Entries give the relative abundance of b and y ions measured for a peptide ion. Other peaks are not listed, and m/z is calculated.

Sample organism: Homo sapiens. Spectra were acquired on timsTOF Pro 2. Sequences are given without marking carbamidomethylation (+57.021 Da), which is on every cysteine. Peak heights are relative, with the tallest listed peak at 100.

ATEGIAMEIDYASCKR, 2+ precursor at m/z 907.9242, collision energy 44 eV
359.16 98 [b4]
472.24 100 [b5]
543.28 53 [b6]
550.28 52 [y4]
621.31 56 [y5]
674.32 42 [b7]
784.38 71 [y6]
803.36 51 [b8]
899.40 51 [y7]
916.44 49 [b9]
1012.49 81 [y8]
1031.47 66 [b10]
1141.53 57 [y9]
1194.53 22 [b11]
1265.57 22 [b12]
1272.57 36 [y10]
1343.61 51 [y11]
1352.60 33 [b13]
1512.63 51 [b14]
1513.71 62 [y13]

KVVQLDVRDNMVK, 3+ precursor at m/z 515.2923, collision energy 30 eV
228.17 34 [b2]
246.18 85 [y2]
431.23 99 [y7 2+]
455.30 17 [b4]
491.26 33 [y4]
545.29 38 [y9 2+]
568.38 13 [b5]
584.33 34 [b10 2+]
609.32 32 [y10 2+]
649.85 100 [b11 2+]
658.85 66 [y11 2+]
683.41 22 [b6]
699.38 95 [b12 2+]
708.39 66 [y12 2+]
762.39 17 [y6]
861.46 47 [y7]
976.49 28 [y8]
1053.61 34 [b9]
1089.57 5 [y9]
1217.63 25 [y10]

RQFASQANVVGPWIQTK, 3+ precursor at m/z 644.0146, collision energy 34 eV
359.69 54 [b6 2+]
376.22 38 [y3]
395.20 53 [b7 2+]
415.23 51 [y7 2+]
432.24 60 [b3]
452.23 24 [b8 2+]
489.30 36 [y4]
501.76 23 [b9 2+]
503.27 39 [b4]
551.29 63 [b10 2+]
590.30 44 [b5]
675.38 32 [y5]
718.36 39 [b6]
772.44 38 [y6]
789.40 36 [b7]
829.46 100 [y7]
903.44 99 [b8]
928.53 58 [y8]
1002.51 57 [b9]
1027.59 31 [y9]
1101.58 6 [b10]
1141.64 30 [y10]
1158.60 18 [b11]
1340.73 11 [y12]

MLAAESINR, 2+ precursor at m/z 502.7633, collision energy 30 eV
489.28 31 [y4]
618.32 49 [y5]
689.36 40 [y6]
716.36 70 [b7]
760.39 100 [y7]

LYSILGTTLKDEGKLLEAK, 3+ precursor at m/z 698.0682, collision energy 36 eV
277.15 58 [b2]
347.19 30 [y3]
364.19 30 [b3]
460.28 16 [y4]
477.27 40 [b4]
501.78 32 [y9 2+]
565.82 38 [y10 2+]
573.36 13 [y5]
590.35 15 [b5]
622.37 23 [y11 2+]
647.38 23 [b6]
672.89 52 [y12 2+]
723.41 31 [y13 2+]
751.92 83 [y14 2+]
760.42 20 [b14 2+]
808.47 44 [y15 2+]
816.96 9 [b15 2+]
865.01 29 [y16 2+]
887.52 24 [y8]
908.52 100 [y17 2+]
990.06 17 [y18 2+]
1002.55 35 [y9]
1130.64 33 [y10]
1243.73 3 [y11]
1334.72 19 [b12]
1344.77 7 [y12]
1502.84 9 [y14]

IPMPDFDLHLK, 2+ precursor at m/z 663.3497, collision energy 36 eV
342.18 58 [b3]
397.26 74 [y3]
510.34 12 [y4]
625.37 38 [y5]
772.44 70 [y6]
816.36 22 [b7]
887.46 37 [y7]
929.44 41 [b8]
984.51 100 [y8]
1066.50 72 [b9]
1115.56 70 [y9]
1179.59 52 [b10]
1212.61 42 [y10]

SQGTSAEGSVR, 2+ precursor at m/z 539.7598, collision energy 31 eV
216.10 86 [b2]
418.24 100 [y4]
532.24 66 [b6]
618.32 88 [y6]
661.28 47 [b7]
863.42 28 [y9]

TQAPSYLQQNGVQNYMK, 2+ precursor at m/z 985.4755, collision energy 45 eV
555.26 69 [y4]
648.30 88 [b6]
761.38 38 [b7]
839.41 100 [y7]
889.44 85 [b8]
953.45 58 [y8]
1017.50 84 [b9]
1287.63 12 [b12]

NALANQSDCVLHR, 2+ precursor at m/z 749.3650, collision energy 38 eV
299.17 89 [b3]
312.18 54 [y2]
370.21 63 [b4]
425.26 72 [y3]
612.31 100 [b6]
684.36 82 [y5]
699.34 57 [b7]
799.39 23 [y6]
814.37 27 [b8]
886.42 37 [y7]
1014.48 38 [y8]
1073.47 58 [b10]
1128.52 73 [y9]
1199.56 56 [y10]
1312.64 30 [y11]

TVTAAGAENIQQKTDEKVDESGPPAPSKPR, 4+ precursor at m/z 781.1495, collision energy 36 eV
373.21 56 [b4]
453.76 88 [y9 2+]
497.28 52 [y10 2+]
572.30 58 [b7]
584.35 70 [y5]
668.85 100 [y13 2+]
752.44 53 [y7]
893.45 92 [b17 2+]
906.52 65 [y9]
1137.05 77 [b22 2+]
1375.19 24 [y26 2+]

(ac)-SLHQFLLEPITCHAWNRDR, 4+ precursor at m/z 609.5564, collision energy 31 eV
243.13 34 [b2]
380.19 39 [b3]
384.71 39 [b6 2+]
508.25 100 [b4]
557.75 15 [y8 2+]
608.28 50 [y9 2+]
655.32 78 [b5]
664.82 51 [y10 2+]
713.34 58 [y11 2+]
768.40 68 [b6]
777.87 75 [y12 2+]
817.41 32 [y6]
834.41 22 [y13 2+]
845.42 33 [b14 2+]
881.49 36 [b7]
890.95 58 [y14 2+]
964.48 36 [y15 2+]
1010.53 40 [b8]
1107.58 14 [b9]
1215.54 23 [y9]
1220.67 28 [b10]